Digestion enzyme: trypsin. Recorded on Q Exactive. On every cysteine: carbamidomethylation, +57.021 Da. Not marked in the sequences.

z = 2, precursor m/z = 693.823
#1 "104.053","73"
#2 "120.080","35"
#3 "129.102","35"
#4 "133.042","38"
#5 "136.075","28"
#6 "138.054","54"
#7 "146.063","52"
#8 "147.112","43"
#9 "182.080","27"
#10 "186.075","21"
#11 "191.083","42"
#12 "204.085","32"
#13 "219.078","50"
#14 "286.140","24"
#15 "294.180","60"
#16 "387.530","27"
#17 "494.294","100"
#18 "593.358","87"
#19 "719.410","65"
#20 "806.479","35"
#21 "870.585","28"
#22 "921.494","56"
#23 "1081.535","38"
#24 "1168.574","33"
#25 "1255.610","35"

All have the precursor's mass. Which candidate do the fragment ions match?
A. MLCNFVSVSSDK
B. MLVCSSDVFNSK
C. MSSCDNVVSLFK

Choice C (MSSCDNVVSLFK). Per candidate, the matched b and y ions number 2 for A, 2 for B and 10 for C.

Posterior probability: 99%
Peak labels:
* 147.112 = y1
* 294.180 = y2
* 494.294 = y4
* 593.358 = y5
* 806.479 = y7
* 921.494 = y8
* 1081.535 = y9
* 1168.574 = y10
* 1255.610 = y11
* 219.078 = b2
* 129.102 = y1-H2O
* 191.083 = a2
* 104.053 = Imm-M
* 120.080 = Imm-F
* 133.042 = Imm-C(cam)